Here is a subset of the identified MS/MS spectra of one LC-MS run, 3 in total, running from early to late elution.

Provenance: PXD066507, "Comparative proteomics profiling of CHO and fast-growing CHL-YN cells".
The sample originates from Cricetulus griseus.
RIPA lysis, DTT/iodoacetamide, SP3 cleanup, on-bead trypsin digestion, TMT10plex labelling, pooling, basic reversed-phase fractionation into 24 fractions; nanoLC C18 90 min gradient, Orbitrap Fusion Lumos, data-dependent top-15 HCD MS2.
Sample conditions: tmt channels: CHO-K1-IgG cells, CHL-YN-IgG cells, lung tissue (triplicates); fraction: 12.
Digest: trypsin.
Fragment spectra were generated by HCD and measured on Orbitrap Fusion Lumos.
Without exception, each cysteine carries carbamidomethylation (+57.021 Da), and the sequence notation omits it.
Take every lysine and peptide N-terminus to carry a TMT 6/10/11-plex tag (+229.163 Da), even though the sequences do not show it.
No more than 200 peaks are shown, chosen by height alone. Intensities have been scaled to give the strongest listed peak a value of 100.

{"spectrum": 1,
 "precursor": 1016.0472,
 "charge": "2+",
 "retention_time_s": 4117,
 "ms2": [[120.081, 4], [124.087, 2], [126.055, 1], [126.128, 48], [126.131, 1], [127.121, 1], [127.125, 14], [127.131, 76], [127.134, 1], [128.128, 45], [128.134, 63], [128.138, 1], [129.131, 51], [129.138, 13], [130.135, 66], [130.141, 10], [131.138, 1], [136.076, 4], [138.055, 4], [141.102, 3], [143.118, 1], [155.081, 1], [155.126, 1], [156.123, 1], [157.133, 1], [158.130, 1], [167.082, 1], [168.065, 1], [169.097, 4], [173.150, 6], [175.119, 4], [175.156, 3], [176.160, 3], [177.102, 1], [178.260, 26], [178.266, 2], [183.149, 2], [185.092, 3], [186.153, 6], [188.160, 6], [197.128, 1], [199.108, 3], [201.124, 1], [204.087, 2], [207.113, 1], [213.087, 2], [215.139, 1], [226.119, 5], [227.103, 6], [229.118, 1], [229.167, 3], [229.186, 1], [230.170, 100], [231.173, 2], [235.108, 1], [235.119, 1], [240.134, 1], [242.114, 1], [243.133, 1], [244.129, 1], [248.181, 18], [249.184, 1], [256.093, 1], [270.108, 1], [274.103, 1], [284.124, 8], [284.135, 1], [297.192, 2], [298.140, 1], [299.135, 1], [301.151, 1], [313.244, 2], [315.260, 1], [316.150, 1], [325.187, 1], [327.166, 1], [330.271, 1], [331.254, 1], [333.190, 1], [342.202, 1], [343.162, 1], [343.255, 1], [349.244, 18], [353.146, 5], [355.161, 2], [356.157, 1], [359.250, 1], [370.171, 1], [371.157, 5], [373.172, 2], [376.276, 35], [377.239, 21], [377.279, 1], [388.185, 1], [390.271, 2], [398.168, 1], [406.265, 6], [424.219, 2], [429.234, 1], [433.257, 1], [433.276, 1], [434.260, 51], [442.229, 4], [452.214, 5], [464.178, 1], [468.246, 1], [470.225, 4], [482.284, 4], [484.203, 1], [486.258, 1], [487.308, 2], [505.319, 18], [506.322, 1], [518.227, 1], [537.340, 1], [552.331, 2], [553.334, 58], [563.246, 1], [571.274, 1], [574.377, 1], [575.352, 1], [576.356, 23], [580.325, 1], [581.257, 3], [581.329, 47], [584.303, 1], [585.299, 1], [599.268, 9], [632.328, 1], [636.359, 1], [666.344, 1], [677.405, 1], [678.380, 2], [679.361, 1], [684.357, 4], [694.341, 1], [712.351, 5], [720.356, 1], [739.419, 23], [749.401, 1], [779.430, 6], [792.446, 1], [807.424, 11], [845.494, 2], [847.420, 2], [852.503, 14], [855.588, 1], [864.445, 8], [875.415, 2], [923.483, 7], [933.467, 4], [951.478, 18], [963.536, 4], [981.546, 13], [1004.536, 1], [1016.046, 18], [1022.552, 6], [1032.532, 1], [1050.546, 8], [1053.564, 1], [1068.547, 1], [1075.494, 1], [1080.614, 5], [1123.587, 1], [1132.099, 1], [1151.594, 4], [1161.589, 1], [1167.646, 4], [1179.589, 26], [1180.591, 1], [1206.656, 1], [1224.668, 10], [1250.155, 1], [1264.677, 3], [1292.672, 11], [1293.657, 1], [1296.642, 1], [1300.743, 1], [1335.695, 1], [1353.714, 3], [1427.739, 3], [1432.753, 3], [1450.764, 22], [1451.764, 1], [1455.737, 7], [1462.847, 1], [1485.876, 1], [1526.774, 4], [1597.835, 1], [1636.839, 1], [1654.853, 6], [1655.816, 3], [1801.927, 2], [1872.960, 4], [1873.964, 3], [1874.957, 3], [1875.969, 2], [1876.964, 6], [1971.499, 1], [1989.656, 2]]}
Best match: FGFPEGSVELYAEK 99%
Peak assignments: 120.08: F immonium; 126.13: reporter; 126.13: reporter; 127.12: reporter; 127.13: reporter; 127.13: reporter; 127.13: reporter; 128.13: reporter; 128.13: reporter; 128.14: reporter; 129.13: reporter; 129.14: reporter; 130.14: reporter; 130.14: reporter; 131.14: reporter; 136.08: Y immonium; 199.11: int(PE-CO); 201.12: int(VE-CO); 207.11: int(YA-CO); 215.14: int(EL-CO); 226.12: int(GSV-H2O); 227.10: int(PE); 229.12: int(VE); 230.17: whole tag; 231.17: whole tag iso1; 235.11: int(YA); 243.13: int(EL); 244.13: int(GSV); 256.09: int(EGS-H2O); 274.10: int(EGS); 284.12: int(PEG); 298.14: int(SVE-H2O); 316.15: int(SVE); 342.20: int(VEL); 349.24: a1; 359.25: y1-NH3; 371.16: int(PEGS); 373.17: int(EGSV); 376.28: y1; 377.24: b1; 377.28: y1 iso1; 406.27: a2; 429.23: int(SVEL); 434.26: b2; 470.23: int(PEGSV); 487.31: y2-H2O; 505.32: y2; 506.32: y2 iso1; 553.33: a3; 576.36: y3; 581.33: b3; 599.27: int(PEGSVE); 678.38: b4; 739.42: y4; 779.43: a5; 807.42: b5; 852.50: y5; 864.45: b6; 923.48: a7; 933.47: b7-H2O; 951.48: b7; 963.54: y6-H2O; 981.55: y6; 1016.05: parent++; 1022.55: a8; 1032.53: b8-H2O; 1050.55: b8; 1080.61: y7; 1151.59: a9; 1161.59: b9-H2O; 1167.65: y8; 1179.59: b9; 1180.59: b9 iso1; 1206.66: y9-H2O; 1224.67: y9; 1264.68: a10; 1292.67: b10; 1335.70: y10-H2O; 1353.71: y10; 1427.74: a11; 1432.75: y11-H2O; 1450.76: y11; 1451.76: y11 iso1; 1455.74: b11; 1526.77: b12; 1597.84: y12; 1636.84: y13-H2O; 1654.85: y13; 1655.82: b13

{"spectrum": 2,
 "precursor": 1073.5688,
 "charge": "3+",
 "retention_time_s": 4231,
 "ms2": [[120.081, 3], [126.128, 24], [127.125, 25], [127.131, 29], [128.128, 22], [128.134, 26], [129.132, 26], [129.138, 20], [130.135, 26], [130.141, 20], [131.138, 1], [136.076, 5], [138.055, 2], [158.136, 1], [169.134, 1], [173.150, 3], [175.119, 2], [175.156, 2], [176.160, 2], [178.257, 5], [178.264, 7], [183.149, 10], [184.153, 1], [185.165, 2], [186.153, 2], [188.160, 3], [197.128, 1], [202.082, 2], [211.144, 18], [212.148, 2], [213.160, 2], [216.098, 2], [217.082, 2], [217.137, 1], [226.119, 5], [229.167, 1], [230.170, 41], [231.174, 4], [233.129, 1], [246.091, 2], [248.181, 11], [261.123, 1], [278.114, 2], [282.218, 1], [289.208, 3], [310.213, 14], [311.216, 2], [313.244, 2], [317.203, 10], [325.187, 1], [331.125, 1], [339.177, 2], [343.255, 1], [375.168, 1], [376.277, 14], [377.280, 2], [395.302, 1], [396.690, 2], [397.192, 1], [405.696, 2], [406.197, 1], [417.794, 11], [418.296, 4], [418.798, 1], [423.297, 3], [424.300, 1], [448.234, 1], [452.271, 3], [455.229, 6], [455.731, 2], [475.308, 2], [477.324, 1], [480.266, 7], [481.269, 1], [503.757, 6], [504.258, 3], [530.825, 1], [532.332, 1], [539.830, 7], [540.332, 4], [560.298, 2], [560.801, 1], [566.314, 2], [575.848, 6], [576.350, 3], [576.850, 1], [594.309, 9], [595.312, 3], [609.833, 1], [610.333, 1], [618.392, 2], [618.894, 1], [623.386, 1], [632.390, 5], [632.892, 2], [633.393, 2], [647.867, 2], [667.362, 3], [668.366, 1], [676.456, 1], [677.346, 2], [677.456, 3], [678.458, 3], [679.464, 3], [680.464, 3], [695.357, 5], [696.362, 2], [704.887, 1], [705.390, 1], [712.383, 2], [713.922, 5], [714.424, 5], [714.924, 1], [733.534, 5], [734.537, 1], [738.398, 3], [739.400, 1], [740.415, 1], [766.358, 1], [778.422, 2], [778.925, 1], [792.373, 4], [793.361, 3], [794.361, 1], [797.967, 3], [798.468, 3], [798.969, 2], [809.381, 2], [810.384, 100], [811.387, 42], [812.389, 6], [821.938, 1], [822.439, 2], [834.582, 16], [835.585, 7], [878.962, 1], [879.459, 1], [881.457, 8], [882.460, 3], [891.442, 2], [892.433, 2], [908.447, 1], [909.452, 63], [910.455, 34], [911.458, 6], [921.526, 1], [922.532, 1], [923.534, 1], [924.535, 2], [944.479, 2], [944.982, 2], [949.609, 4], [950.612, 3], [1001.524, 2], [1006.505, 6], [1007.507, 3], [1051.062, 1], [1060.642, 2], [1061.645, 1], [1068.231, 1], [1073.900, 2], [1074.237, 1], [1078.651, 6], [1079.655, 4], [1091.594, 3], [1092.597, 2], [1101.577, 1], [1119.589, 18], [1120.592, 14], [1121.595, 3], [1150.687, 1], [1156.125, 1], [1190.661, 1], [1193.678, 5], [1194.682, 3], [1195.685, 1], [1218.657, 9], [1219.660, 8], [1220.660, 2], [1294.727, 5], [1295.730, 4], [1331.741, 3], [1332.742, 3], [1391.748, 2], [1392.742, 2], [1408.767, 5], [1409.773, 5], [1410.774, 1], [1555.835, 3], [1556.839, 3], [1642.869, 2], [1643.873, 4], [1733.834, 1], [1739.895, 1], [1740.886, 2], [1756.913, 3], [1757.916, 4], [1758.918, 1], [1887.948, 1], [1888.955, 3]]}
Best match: SYNTDVPLVLMNSFNTDEDTKK 99%
Peak assignments: 120.08: F immonium; 126.13: reporter; 127.13: reporter; 127.13: reporter; 128.13: reporter; 128.13: reporter; 129.13: reporter; 129.14: reporter; 130.14: reporter; 130.14: reporter; 131.14: reporter; 136.08: Y immonium; 169.13: int(VP-CO); 183.15: int(PL-CO); 184.15: int(PL-CO) iso1; 185.17: int(LV-CO); 197.13: int(VP); 202.08: int(NS); 211.14: int(PL); 212.15: int(PL) iso1; 213.16: int(LV); 216.10: int(NT); 217.08: int(TD); 230.17: whole tag; 231.17: whole tag iso1; 246.09: int(MN); 278.11: int(YN); 289.21: a1; 310.21: int(VPL); 311.22: int(VPL) iso1; 317.20: b1; 331.13: int(NTD); 376.28: y1; 377.28: y1 iso1; 417.79: y3++; 418.30: y3++ iso1; 418.80: y3++ iso2; 423.30: int(PLVL); 424.30: int(PLVL) iso1; 452.27: a2; 475.31: y4++; 480.27: b2; 481.27: b2 iso1; 530.83: y5-H2O++; 539.83: y5++; 540.33: y5++ iso1; 566.31: a3; 594.31: b3; 595.31: b3 iso1; 647.87: y7++; 667.36: a4; 668.37: a4 iso1; 677.35: b4-H2O; 695.36: b4; 696.36: b4 iso1; 704.89: y8++; 705.39: y8++ iso1; 733.53: y2; 734.54: y2 iso1; 778.42: y9++; 778.93: y9++ iso1; 792.37: b5-H2O; 793.36: b5-NH3; 794.36: b5-NH3 iso1; 810.38: b5; 811.39: b5 iso1; 812.39: b5 iso2; 821.94: y10++; 822.44: y10++ iso1; 834.58: y3; 835.59: y3 iso1; 878.96: y11++; 879.46: y11++ iso1; 881.46: a6; 882.46: a6 iso1; 891.44: b6-H2O; 892.43: b6-NH3; 909.45: b6; 910.46: b6 iso1; 911.46: b6 iso2; 944.48: y12++; 944.98: y12++ iso1; 949.61: y4; 950.61: y4 iso1; 1006.51: b7; 1007.51: b7 iso1; 1060.64: y5-H2O; 1061.65: y5-H2O iso1; 1078.65: y5; 1079.66: y5 iso1; 1091.59: a8; 1092.60: a8 iso1; 1101.58: b8-H2O; 1119.59: b8; 1120.59: b8 iso1; 1121.60: b8 iso2; 1190.66: a9; 1193.68: y6; 1194.68: y6 iso1; 1195.69: y6 iso2; 1218.66: b9; 1219.66: b9 iso1; 1220.66: b9 iso2; 1294.73: y7; 1295.73: y7 iso1; 1331.74: b10; 1332.74: b10 iso1; 1391.75: y8-NH3; 1392.74: y8-NH3 iso1; 1408.77: y8; 1409.77: y8 iso1; 1410.77: y8 iso2; 1555.84: y9; 1556.84: y9 iso1; 1642.87: y10; 1643.87: y10 iso1; 1739.90: y11-NH3; 1740.89: y11-NH3 iso1; 1756.91: y11; 1757.92: y11 iso1; 1758.92: y11 iso2; 1887.95: y12; 1888.96: y12 iso1

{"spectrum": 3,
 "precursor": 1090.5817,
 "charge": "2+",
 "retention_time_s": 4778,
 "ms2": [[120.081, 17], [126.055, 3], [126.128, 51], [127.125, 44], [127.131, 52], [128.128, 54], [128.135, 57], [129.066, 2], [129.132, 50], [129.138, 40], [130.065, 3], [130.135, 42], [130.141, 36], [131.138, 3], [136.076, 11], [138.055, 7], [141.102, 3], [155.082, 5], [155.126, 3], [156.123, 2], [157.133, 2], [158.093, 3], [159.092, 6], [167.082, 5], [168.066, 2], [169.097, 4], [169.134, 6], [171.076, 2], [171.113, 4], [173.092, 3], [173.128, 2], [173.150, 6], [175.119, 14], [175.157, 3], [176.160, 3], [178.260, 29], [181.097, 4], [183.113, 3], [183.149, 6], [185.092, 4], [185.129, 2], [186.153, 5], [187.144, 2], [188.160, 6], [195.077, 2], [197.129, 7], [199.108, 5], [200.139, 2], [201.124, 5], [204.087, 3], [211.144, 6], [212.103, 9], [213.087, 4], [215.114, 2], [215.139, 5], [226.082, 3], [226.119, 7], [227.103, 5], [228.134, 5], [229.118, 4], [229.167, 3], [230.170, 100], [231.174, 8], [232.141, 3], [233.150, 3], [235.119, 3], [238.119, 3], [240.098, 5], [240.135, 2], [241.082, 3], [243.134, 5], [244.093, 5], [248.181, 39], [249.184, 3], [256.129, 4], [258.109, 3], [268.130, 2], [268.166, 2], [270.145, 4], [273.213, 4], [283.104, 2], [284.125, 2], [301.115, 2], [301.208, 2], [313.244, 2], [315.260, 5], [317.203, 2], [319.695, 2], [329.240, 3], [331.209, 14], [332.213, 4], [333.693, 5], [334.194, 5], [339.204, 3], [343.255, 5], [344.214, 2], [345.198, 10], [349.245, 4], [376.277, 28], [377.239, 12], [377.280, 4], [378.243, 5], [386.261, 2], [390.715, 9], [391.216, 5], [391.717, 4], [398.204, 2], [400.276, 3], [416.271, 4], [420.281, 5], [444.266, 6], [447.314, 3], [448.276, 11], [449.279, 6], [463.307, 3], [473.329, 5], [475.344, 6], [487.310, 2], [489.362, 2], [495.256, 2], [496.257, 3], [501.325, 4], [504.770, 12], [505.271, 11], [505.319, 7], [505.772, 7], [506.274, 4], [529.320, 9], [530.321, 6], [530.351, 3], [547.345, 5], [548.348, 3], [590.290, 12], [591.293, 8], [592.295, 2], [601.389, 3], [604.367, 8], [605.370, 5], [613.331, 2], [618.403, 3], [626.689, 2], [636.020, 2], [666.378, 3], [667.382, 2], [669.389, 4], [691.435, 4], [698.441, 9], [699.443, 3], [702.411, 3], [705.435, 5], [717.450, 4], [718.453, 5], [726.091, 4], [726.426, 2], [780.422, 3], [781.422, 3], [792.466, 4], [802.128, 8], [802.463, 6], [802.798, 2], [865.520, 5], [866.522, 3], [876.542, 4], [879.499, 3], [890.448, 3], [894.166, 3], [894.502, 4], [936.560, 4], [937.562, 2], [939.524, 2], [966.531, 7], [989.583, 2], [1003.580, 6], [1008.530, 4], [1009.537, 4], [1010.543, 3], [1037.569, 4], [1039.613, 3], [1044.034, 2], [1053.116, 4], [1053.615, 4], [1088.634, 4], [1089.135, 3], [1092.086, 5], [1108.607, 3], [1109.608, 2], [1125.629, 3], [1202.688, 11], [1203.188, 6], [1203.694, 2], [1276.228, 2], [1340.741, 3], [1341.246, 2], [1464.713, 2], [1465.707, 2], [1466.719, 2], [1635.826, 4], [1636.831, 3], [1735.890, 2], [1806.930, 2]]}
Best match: FAVGIFAINEAIDSGDVGR 90%
Peak assignments: 120.08: F immonium; 126.13: reporter; 127.13: reporter; 127.13: reporter; 128.13: reporter; 128.14: reporter; 129.13: reporter; 129.14: reporter; 130.14: reporter; 130.14: reporter; 131.14: reporter; 158.09: y1-NH3; 175.12: y1; 215.11: y2-NH3; 230.17: whole tag; 231.17: whole tag iso1; 232.14: y2; 331.21: y3; 332.21: y3 iso1; 349.25: a1; 377.24: b1; 378.24: b1 iso1; 420.28: a2; 448.28: b2; 449.28: b2 iso1; 547.35: b3; 548.35: b3 iso1; 590.29: y6; 591.29: y6 iso1; 592.30: y6 iso2; 604.37: b4; 605.37: b4 iso1; 717.45: b5